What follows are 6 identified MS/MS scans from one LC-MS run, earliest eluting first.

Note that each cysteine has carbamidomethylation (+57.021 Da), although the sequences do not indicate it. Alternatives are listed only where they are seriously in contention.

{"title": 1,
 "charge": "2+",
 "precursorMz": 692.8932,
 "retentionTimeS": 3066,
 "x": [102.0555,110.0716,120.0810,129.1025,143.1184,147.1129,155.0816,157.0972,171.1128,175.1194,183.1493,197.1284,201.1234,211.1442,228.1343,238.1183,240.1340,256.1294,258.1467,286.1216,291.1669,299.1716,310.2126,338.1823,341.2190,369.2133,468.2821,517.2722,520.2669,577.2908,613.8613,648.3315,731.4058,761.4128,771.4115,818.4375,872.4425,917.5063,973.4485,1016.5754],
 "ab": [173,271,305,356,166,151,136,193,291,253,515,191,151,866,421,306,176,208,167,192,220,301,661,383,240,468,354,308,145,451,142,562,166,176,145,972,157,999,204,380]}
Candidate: ASPLVVGIAGGTASGK, confident, 99%
Matched intensity: 73% | Protein: Uridine kinase (udk, Q1D4T9) | Position in protein: 2-17 | Species: Myxococcus xanthus
Assigned peaks: [(129.10, "y1-H2O"), (143.12, "int. GI-CO"), (147.11, "y1"), (157.10, "int. VG"), (171.11, "int. GI"), (183.15, "int. PL-CO"), (211.14, "int. PL"), (228.13, "a3"), (238.12, "b3-H2O"), (256.13, "b3"), (291.17, "y3"), (299.17, "int. GIAG"), (310.21, "int. PLV"), (341.22, "a4"), (369.21, "b4"), (468.28, "b5"), (577.29, "y7"), (613.86, "y14 2+"), (648.33, "y8"), (761.41, "y9"), (818.44, "y10"), (917.51, "y11"), (1016.58, "y12")]

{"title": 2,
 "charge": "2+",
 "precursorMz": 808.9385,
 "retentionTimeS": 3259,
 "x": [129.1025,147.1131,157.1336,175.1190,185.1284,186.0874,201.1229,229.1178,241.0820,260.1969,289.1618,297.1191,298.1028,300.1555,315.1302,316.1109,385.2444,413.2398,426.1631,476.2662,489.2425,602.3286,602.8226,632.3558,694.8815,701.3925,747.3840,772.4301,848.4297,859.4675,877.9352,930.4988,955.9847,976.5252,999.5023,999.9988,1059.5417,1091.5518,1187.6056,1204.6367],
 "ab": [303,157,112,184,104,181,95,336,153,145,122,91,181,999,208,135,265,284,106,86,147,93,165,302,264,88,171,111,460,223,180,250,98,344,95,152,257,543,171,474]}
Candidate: LDAILDKTDGVMVAR, confident, 99%
Matched intensity: 61% | Protein: Pyruvate kinase (pyk, Q1CYU9) | Position in protein: 229-243 | Species: Myxococcus xanthus
Assigned peaks: [(157.13, "int. AI-CO"), (175.12, "y1"), (185.13, "int. AI"), (201.12, "a2"), (229.12, "b2"), (300.16, "b3"), (385.24, "a4"), (413.24, "b4"), (476.27, "y4"), (602.82, "y11 2+"), (632.36, "y6"), (694.88, "y13 2+"), (747.38, "y7"), (848.43, "y8"), (976.53, "y9"), (1091.55, "y10"), (1187.61, "y11-NH3"), (1204.64, "y11")]

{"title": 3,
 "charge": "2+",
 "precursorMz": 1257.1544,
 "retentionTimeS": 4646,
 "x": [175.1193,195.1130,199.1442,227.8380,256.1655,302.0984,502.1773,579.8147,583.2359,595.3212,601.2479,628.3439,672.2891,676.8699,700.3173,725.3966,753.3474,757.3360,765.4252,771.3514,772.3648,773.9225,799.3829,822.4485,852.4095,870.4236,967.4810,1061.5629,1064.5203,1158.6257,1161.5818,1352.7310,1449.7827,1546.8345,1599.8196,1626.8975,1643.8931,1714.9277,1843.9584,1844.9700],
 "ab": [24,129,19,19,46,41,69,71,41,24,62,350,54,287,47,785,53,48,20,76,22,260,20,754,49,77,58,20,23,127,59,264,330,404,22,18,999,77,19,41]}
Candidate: VVGLDGEEAPPPPPPPAQGITAFTR, confident, 99%
Matched intensity: 89% | Protein: Pentapeptide repeat protein (MXAN_5913, Q1CZX3) | Position in protein: 139-163 | Species: Myxococcus xanthus
Assigned peaks: [(175.12, "y1"), (195.11, "int. PP"), (199.14, "b2"), (256.17, "b3"), (302.10, "int. DGE"), (595.32, "y5"), (628.34, "y12 2+"), (676.87, "y13 2+"), (725.40, "y14 2+"), (765.43, "y7"), (773.92, "y15 2+"), (799.38, "b8"), (822.45, "y16 2+"), (852.41, "b9-H2O"), (870.42, "b9"), (967.48, "b10"), (1064.52, "b11"), (1158.63, "y11"), (1161.58, "b12"), (1352.73, "y13"), (1449.78, "y14"), (1546.83, "y15"), (1643.89, "y16"), (1714.93, "y17"), (1843.96, "y18"), (1844.97, "y18 isotope")]

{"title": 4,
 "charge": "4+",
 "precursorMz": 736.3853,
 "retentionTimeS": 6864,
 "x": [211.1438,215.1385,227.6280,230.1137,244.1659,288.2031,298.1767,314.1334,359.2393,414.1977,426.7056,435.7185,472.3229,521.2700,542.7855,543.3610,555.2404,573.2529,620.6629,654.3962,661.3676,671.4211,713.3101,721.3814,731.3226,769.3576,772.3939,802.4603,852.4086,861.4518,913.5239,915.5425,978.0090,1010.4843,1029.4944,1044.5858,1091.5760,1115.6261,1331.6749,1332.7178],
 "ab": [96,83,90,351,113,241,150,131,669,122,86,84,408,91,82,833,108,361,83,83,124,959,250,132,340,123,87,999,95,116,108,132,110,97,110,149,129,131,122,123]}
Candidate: ASPTDTSAPVTITQIQSEAELMQALAIR, fairly confident, 90%
Matched intensity: 76% | Protein: Acetyltransferase, GNAT family (MXAN_3054, Q1D7W1) | Position in protein: 2-29 | Species: Myxococcus xanthus
Assigned peaks: [(215.14, "int. TI"), (230.11, "int. TQ"), (288.20, "y2"), (298.18, "int. PVT"), (314.13, "int. PTD"), (359.24, "y3"), (472.32, "y4"), (543.36, "y5"), (555.24, "b6-H2O"), (573.25, "b6"), (654.40, "y6-NH3"), (671.42, "y6"), (713.31, "b8-H2O"), (721.38, "y13-H2O 2+"), (731.32, "b8"), (802.46, "y7"), (915.54, "y8"), (1010.48, "b11-H2O"), (1044.59, "y9"), (1115.63, "y10")]

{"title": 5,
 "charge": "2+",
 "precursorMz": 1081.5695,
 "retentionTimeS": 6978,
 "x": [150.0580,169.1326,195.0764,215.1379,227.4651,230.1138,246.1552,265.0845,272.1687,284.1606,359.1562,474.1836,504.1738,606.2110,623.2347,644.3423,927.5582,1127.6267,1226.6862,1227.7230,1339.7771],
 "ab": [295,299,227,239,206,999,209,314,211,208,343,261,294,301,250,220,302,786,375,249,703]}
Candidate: KIALGETTIAEVLSITQEDM, fairly confident, 90%
Matched intensity: 75% | Protein: protein-secreting ATPase (gspE, Q1D9E1) | Position in protein: 586-605 | Species: Myxococcus xanthus
Assigned peaks: [(150.06, "y1"), (215.14, "int. TI"), (230.11, "int. TQ"), (265.08, "y2"), (359.16, "int. TQE"), (474.18, "int. TQED"), (504.17, "y4-H2O"), (606.21, "y5-NH3"), (623.23, "y5"), (927.56, "b9"), (1127.63, "b11"), (1226.69, "b12"), (1339.78, "b13")]

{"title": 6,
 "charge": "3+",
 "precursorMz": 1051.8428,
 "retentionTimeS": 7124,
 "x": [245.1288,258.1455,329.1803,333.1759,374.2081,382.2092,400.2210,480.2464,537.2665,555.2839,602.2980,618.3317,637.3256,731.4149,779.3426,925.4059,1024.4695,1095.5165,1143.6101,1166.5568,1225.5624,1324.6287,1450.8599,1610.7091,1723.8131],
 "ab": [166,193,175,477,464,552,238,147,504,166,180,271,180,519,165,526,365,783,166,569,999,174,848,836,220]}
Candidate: SVAAAMAINTQATTVIGGGDSAAAVEQMGFADK, fairly confident, 90%
Matched intensity: 62% | Protein: Phosphoglycerate kinase (pgk, Q1D8J0) | Position in protein: 334-366 | Species: Myxococcus xanthus
Assigned peaks: [(258.15, "b3"), (329.18, "b4"), (333.18, "y3"), (382.21, "b5-H2O"), (400.22, "b5"), (480.25, "y4"), (537.27, "y5"), (602.30, "b7"), (779.34, "y7-NH3"), (925.41, "y8"), (1024.47, "y9"), (1095.52, "y10"), (1166.56, "y11"), (1324.63, "y13"), (1610.71, "y17"), (1723.81, "y18")]

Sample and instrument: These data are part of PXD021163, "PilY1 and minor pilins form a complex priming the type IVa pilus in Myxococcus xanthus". This sample is of Myxococcus xanthus DK 1622 origin. Peptides were generated by digestion with trypsin. Data acquired on Q Exactive.